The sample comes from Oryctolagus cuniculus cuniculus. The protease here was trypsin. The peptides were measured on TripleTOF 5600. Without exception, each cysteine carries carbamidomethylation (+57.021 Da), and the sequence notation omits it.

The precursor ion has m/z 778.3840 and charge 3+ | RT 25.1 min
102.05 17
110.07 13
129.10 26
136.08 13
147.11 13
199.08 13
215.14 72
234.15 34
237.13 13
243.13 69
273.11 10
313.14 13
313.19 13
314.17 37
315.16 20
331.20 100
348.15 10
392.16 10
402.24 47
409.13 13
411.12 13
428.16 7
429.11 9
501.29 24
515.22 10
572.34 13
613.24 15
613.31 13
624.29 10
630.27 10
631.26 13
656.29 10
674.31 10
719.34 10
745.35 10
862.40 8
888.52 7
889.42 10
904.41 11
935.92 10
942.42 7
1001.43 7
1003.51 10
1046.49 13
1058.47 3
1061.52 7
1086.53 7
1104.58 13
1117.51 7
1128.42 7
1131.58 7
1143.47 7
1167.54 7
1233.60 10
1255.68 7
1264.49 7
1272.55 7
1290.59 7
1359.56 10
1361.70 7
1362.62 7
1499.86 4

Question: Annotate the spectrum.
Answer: 147.11: y1 +K, 234.15: y2 +S, 331.20: y3 +P, 402.24: y4 +A, 501.29: y5 +V, 572.34: y6 +A, 1003.51: y11, 1233.60: y13 +ET, 1361.70: y14 +K, 889.42: y18²⁺, 243.13: b2 +LE, 314.17: b3 +A, 129.10: y1-H2O, 313.19: y3-H2O, 1086.53: y12-H2O, 215.14: a2, 102.05: imm(E)

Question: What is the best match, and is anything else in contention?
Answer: LEAIEDDSVKETDSSAAAVAPSK [99%]

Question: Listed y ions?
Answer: y1, y2, y3, y4, y5, y6, y11, y13, y14 and y18.